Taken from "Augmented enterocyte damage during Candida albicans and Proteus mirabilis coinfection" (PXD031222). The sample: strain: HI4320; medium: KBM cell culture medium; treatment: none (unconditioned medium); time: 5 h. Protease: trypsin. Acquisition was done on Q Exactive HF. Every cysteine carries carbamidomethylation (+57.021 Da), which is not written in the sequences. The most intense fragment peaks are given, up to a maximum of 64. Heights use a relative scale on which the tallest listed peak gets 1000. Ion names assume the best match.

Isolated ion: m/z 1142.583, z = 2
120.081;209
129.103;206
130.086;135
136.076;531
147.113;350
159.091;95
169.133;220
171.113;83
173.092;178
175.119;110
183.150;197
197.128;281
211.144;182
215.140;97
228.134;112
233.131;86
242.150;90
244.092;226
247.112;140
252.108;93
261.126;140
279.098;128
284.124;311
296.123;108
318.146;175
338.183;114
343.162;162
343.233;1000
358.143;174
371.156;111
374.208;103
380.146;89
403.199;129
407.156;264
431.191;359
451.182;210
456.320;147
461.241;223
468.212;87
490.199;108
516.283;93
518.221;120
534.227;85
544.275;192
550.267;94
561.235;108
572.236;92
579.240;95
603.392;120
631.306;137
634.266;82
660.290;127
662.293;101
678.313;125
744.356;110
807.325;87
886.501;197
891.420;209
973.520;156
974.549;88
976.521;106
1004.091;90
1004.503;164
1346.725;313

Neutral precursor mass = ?
2283.151 Da, from (m/z − 1.00728) × 2.

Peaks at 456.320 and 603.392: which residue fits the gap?
The step is 147.072; phenylalanine (F) has residue mass 147.068 and matches it.

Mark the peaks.
120.081 (Imm-F) | 129.103 (y(1)-H2O) | 130.086 (y(1)-NH3) | 136.076 (Imm-Y) | 147.113 (y(1)) | 173.092 (b(2)) | 284.124 (internal PAD) | 318.146 (b(3)-H2O) | 343.162 (internal DQV) | 343.233 (y(3)) | 371.156 (internal SPAD) | 374.208 (internal PIY) | 380.146 (internal TYD) | 407.156 (internal YDQ) | 431.191 (internal PADF) | 451.182 (b(4)) | 456.320 (y(4)) | 461.241 (internal PIYS) | 490.199 (internal DQVM(ox)) | 544.275 (internal PADFI) | 561.235 (b(5)-H2O) | 579.240 (b(5)) | 603.392 (y(5)) | 678.313 (b(6)) | 807.325 (b(7)-H2O) | 886.501 (y(8)) | 1346.725 (y(12))

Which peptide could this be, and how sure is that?
ATYDQVM(ox)LPIYSPADFIPVK
Certainty: 99%

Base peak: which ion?
The annotation at m/z 343.233 is y(3), which stands for the last 3 residues (PVK), charge 1+.

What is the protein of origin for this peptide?
Acetylornithine/succinyldiaminopimelate aminotransferase (argD, B4EZ61, Proteus mirabilis), residues 9 to 28.

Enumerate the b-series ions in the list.
b2, b4, b5 and b6.

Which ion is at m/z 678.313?
The ion observed at m/z 678.313 is b(6). It represents the first 6 residues (ATYDQV), charge 1+.